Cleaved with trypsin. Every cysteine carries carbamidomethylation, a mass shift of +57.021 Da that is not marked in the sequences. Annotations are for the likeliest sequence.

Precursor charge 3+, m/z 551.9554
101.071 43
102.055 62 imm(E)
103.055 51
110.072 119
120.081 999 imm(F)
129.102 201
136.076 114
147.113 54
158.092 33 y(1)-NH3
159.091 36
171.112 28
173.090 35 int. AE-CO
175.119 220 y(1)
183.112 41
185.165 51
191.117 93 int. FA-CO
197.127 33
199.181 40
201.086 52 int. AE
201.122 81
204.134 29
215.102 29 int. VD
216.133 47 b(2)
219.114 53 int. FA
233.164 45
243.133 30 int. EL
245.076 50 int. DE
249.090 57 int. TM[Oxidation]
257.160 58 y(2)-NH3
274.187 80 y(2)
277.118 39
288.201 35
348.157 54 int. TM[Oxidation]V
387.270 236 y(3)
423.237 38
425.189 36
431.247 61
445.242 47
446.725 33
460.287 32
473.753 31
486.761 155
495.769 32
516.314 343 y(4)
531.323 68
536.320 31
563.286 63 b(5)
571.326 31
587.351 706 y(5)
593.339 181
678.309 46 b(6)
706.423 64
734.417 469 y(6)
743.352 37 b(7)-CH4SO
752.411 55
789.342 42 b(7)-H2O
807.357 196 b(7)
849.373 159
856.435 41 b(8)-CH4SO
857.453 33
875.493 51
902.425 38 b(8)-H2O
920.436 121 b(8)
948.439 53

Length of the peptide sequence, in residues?
The peptide is 14 residues long.

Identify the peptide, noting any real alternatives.
SKTM[Oxidation]VDELFAEIVR (prob. 99%)

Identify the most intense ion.
m/z 120.081: imm(F), the immonium ion of phenylalanine.

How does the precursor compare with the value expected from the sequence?
We calculate m/z 551.9554, so the error is 0.0 ppm.